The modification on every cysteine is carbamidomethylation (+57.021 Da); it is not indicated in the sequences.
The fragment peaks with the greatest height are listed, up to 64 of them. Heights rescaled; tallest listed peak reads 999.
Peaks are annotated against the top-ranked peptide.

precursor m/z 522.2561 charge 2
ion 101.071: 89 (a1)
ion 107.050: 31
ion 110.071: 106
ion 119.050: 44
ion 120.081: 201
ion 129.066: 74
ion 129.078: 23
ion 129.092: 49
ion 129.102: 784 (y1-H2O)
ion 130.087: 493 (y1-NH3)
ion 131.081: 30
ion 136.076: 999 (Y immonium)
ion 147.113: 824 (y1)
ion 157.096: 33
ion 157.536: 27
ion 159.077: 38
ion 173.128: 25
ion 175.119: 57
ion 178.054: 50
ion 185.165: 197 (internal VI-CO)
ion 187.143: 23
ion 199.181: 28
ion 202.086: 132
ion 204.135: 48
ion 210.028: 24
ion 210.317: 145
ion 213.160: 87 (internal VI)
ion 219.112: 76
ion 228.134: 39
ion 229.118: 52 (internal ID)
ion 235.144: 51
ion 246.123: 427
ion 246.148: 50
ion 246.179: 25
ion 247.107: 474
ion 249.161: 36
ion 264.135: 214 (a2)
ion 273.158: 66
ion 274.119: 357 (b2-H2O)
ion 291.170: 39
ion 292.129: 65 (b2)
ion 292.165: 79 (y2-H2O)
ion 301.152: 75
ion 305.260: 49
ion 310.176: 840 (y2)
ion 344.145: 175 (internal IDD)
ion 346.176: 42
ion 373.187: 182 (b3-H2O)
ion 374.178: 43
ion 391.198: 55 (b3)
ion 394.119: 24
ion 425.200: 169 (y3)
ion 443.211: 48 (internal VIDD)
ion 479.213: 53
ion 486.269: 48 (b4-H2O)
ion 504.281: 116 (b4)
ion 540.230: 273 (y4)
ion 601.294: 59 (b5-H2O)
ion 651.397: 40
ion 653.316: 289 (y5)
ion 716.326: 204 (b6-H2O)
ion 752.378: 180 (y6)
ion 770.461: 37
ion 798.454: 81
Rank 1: QYVIDDYK
Est. probability: 0.99
Monoisotopic mass: 1042.4971 Da; Matched intensity: 70%; Cleavages seen: 6 of 7; Taxon: Cupriavidus necator; Precursor neutral mass: 1042.498 Da

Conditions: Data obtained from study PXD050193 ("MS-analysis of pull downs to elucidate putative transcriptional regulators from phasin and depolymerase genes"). Sample origin: Cupriavidus necator H16. Sample details: strain: Re2058/pCB113 (derived from H16); material: promoter pull-down eluate from crude protein extract; medium: mineral salts medium with canola oil and urea; treatment: promoter DNA pull-down. Enzyme: trypsin. Recorded on Q Exactive HF. Processing: isotope clusters collapsed and converted to charge 1; other peaks left as measured.